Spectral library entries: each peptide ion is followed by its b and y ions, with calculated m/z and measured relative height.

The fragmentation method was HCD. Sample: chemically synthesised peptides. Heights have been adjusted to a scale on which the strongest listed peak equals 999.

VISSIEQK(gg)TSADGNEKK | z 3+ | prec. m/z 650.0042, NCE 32
<peaks>
147.113   70 y1+
213.160   250 b2+
275.208   90 y2+
300.192   30 b3+
404.250   20 y3+
424.709   20 y8++
518.293   10 y4+
575.315   220 y5+
596.302   40 y10++
660.331   70 y11++
690.342   120 y6+
724.852   160 y12++
761.379   120 y7+
772.881   30 b14++
781.394   120 y13++
824.910   160 y14++
848.411   260 y8+
868.427   999 y15++
924.969   140 y16++
949.458   380 y9+
1191.596   150 y10+
1319.655   60 y11+
1448.698   60 y12+
</peaks>

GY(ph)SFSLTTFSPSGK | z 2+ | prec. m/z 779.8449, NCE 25
<peaks>
147.113   20 y1+
204.134   60 y2+
291.166   20 y3+
301.058   390 b2+
388.090   390 b3+
388.219   519 y4+
475.251   509 y5+
535.159   230 b4+
622.191   150 b5+
622.320   240 y6+
723.367   480 y7+
735.275   160 b6+
751.334   20 y13++
824.415   999 y8+
836.323   30 b7+
937.499   420 y9+
1024.531   809 y10+
1084.439   80 b9+
1171.599   240 y11+
1258.631   310 y12+
</peaks>

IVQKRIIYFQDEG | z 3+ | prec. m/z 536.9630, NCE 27
<peaks>
205.082   40 y2+
213.160   130 b2+
320.109   40 y3+
341.218   30 b3+
426.295   40 b7++
507.827   180 b8++
581.361   240 b9++
645.390   220 b10++
702.904   999 b11++
738.498   20 b6+
748.399   10 y12++
767.425   70 b12++
851.583   70 b7+
1014.646   40 b8+
1161.714   10 b9+
</peaks>

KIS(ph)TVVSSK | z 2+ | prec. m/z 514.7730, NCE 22
<peaks>
147.113   484 y1+
234.145   359 y2+
242.186   437 b2+
321.177   983 y3+
409.185   219 b3+
420.245   390 y4+
519.314   250 y5+
609.301   234 b5+
620.361   655 y6+
708.369   468 b6+
787.360   999 y7+
795.401   203 b7+
882.433   140 b8+
900.444   500 y8+
</peaks>

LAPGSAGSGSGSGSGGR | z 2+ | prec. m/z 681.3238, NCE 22
<peaks>
185.128   10 b2+
589.263   999 y15++
624.782   20 y16++
865.376   20 y11+
1177.519   20 y15+
</peaks>

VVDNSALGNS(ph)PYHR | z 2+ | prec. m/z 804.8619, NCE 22
<peaks>
175.119   100 y1+
199.144   50 b2+
312.178   30 y2+
428.214   40 b4+
515.246   50 b5+
572.294   160 y4+
586.283   60 b6+
648.280   160 y11++
705.794   190 y12++
739.292   60 y5+
756.389   999 b8+
853.335   40 y6+
910.357   310 y7+
1023.441   160 y8+
1094.478   100 y9+
1181.510   40 y10+
1410.580   50 y12+
1434.605   60 b13+
</peaks>

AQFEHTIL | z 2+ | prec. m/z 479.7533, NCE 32
<peaks>
132.102   659 y1+
200.103   999 b2+
245.186   90 y2+
307.140   40 b5++
346.234   20 y3+
347.171   100 b3+
357.664   100 b6++
483.293   280 y4+
612.335   90 y5+
613.273   150 b5+
714.321   470 b6+
759.404   350 y6+
827.405   90 b7+
</peaks>

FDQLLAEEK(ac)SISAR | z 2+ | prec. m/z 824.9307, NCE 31
<peaks>
175.119   70 y1+
246.156   50 y2+
263.103   120 b2+
333.188   170 y3+
391.161   500 b3+
446.272   60 y4+
504.245   180 b4+
533.304   150 y5+
617.329   50 b5+
688.366   20 b6+
703.410   170 y6+
832.452   250 y7+
961.495   450 y8+
1032.532   999 y9+
1145.616   599 y10+
1258.700   160 y11+
1386.759   10 y12+
</peaks>

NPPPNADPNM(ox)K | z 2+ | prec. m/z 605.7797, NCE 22
<peaks>
212.103   160 b2+
309.156   40 b3+
451.705   20 y8++
500.232   999 y9++
505.244   290 y4+
548.758   450 y10++
706.315   150 b7+
902.404   80 y8+
999.456   360 y9+
</peaks>

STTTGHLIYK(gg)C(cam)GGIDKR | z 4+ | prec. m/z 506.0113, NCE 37
<peaks>
175.119   200 y1+
189.087   160 b2+
294.677   20 y5++
303.214   999 y2+
323.188   50 y6++
403.203   70 y7++
418.241   150 y3+
524.272   150 y8++
525.280   80 y12+++
531.325   60 y4+
544.288   40 y13+++
577.970   30 y14+++
588.346   200 y5+
605.803   230 y9++
611.653   30 y15+++
645.368   589 y6+
662.346   170 y10++
718.888   70 y11++
787.417   80 y12++
805.398   579 y7+
815.928   50 y13++
866.452   20 y14++
1047.536   100 y8+
1210.600   90 y9+
1323.684   40 y10+
</peaks>

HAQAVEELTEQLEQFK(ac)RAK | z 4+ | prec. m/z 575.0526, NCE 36
<peaks>
147.113   230 y1+
209.103   300 b2+
218.150   40 y2+
254.137   30 b5++
337.162   330 b3+
374.251   130 y3+
408.199   999 b4+
410.245   40 y6++
507.267   480 b5+
531.309   160 y8++
544.357   120 y4+
595.338   200 y9++
636.310   390 b6+
659.859   290 y10++
691.425   240 y5+
710.383   629 y11++
765.353   390 b7+
766.925   230 y12++
819.484   330 y6+
831.446   160 y13++
878.437   50 b8+
895.968   130 y14++
948.526   440 y7+
1061.610   320 y8+
1189.669   140 y9+
1318.711   40 y10+
</peaks>

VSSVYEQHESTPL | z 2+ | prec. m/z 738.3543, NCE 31
<peaks>
187.108   80 b2+
229.155   999 y2+
274.140   40 b3+
330.202   40 y3+
373.208   10 b4+
530.241   20 b9++
683.336   40 y6+
930.432   40 b8+
940.437   20 y8+
1059.474   80 b9+
1103.500   80 y9+
1146.506   50 b10+
1202.569   20 y10+
1247.554   110 b11+
1289.601   20 y11+
</peaks>

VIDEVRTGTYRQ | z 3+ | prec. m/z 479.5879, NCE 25
<peaks>
213.160   50 b2+
490.767   50 y8++
555.289   60 y9++
612.802   999 y10++
669.344   250 y11++
</peaks>

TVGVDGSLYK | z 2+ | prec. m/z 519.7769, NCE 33
<peaks>
147.113   80 y1+
201.123   270 b2+
258.145   120 b3+
310.176   160 y2+
423.260   70 y3+
510.292   30 y4+
529.262   50 b6+
567.314   190 y5+
682.341   210 y6+
781.409   60 y7+
838.430   999 y8+
937.499   30 y9+
</peaks>